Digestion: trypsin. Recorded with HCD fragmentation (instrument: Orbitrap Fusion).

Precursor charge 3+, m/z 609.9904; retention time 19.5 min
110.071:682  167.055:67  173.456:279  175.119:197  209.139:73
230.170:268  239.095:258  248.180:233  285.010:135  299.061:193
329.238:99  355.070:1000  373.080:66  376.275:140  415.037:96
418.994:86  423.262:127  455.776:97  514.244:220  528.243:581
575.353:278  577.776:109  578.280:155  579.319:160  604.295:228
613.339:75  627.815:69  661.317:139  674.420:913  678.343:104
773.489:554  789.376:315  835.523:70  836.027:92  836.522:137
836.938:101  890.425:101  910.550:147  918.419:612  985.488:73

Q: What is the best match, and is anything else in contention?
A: [TMT6plex]-VC[Carbamidomethyl]DGQEHVVTVSLR
Estimated confidence: 99%
Other contenders: none

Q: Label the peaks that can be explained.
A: 110.07 H immonium | 175.12 y1 | 230.17 intact tag | 329.24 b1 | 455.78 y8++ | 528.24 b7++ | 575.35 y5 | 577.78 b8++ | 578.28 b8++ 13C | 604.30 b3 | 661.32 b4 | 674.42 y6 | 773.49 y7 | 789.38 b5 | 890.43 a6 | 910.55 y8 | 918.42 b6

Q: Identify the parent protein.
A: Growth arrest-specific protein 6 (GAS6, Q14393), residues 569 to 582.

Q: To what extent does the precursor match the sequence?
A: theoretical_mz=609.9910; error=-1.0 ppm.

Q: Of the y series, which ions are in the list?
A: y1, y5, y6, y7 and y8.